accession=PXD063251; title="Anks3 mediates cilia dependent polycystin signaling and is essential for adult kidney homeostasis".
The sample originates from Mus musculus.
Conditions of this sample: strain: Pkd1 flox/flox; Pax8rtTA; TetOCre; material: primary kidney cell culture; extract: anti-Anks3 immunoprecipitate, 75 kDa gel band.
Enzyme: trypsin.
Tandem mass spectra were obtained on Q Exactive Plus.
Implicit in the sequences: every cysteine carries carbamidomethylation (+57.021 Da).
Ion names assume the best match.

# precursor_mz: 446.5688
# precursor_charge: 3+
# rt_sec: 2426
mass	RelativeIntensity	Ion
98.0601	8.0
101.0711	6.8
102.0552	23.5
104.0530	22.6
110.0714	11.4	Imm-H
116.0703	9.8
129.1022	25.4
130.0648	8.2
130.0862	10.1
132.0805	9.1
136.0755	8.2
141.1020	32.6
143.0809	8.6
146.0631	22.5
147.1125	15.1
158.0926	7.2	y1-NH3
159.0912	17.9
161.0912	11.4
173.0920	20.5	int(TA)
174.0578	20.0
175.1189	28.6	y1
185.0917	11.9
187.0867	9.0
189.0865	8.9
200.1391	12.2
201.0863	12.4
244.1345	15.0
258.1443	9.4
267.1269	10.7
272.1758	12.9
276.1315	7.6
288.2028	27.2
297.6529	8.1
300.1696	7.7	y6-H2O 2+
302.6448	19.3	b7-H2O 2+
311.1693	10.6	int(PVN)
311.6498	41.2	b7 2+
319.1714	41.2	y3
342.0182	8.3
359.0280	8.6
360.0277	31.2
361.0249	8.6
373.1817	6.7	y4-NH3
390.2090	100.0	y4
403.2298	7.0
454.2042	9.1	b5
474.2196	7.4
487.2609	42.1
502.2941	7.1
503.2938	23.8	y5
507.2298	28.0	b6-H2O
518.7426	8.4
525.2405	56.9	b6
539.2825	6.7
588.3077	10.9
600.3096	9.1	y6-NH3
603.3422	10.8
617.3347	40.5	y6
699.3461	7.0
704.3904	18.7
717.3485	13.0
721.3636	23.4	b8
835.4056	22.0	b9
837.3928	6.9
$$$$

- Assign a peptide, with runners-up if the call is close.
  SAHGTAPVNIAGSR
Match probability: 99%
Runners-up: none found

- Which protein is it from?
  Serine/arginine repetitive matrix protein 2 (Srrm2, Q8BTI8), residues 2296 to 2309.

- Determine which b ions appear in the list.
  b5, b6, b7, b8 and b9.

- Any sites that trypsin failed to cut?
  None were missed.

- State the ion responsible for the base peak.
  Assignment for m/z 390.2090: y4, i.e. the last 4 residues (AGSR), charge 1+.